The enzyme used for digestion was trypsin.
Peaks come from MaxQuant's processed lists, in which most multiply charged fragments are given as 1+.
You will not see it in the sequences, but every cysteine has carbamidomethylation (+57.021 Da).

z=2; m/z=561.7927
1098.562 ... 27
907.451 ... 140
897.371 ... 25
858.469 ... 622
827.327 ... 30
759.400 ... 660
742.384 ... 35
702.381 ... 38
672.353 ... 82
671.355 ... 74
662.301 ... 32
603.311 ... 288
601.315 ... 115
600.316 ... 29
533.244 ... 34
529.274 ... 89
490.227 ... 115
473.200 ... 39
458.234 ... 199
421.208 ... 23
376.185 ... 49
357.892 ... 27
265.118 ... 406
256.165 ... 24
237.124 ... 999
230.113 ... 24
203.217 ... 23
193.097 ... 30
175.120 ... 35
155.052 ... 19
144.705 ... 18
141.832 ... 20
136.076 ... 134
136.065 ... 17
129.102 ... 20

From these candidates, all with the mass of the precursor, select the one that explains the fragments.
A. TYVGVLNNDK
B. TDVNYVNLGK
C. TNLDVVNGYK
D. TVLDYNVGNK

Pick A, TYVGVLNNDK.

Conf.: 0.99
Annotated peaks: 129.102 y(1)-H2O; 136.076 Imm-Y; 237.124 a(2); 256.165 internal VGV; 265.118 b(2); 376.185 y(3); 421.208 b(4); 473.200 y(4)-NH3; 490.227 y(4); 603.311 y(5); 702.381 y(6); 759.400 y(7); 858.469 y(8)